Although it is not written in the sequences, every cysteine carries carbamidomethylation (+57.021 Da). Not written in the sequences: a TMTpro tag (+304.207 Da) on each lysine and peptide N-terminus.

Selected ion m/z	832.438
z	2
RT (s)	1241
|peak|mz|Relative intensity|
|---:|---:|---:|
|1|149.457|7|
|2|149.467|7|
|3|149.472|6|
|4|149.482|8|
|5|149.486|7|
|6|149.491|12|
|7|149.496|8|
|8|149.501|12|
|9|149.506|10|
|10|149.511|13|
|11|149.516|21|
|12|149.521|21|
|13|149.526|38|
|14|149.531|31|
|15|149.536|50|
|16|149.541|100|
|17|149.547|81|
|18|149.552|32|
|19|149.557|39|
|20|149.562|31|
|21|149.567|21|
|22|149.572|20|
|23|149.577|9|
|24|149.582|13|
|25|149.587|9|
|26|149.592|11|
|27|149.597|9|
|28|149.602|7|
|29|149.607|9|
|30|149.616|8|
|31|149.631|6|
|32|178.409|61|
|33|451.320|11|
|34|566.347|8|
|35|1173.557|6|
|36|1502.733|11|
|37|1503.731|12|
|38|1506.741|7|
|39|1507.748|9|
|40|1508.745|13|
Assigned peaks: 451.320 [y1]; 566.347 [y2]; 1173.557 [y7]
Proposed peptides:
- SVSFEEDDK	50%
Observed mass: 1662.861 Da

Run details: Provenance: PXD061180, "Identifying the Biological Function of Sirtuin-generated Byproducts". Organism(s): Homo sapiens. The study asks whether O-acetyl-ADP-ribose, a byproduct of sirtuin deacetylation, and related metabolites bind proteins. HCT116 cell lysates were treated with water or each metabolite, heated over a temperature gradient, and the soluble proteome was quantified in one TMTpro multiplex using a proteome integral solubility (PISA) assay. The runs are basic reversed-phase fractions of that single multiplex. Experimental condition: strain: HCT116; material: cell lysate; extract: soluble fraction after 48-58 °C heat gradient; multiplexed treatments: water control, O-acetyl-ADP-ribose, ADP-ribose, nicotinamide, NAD, AMP (1 mM each). The proteins underwent trypsin digestion. Instrument = Orbitrap Fusion Lumos; fragmentation = HCD.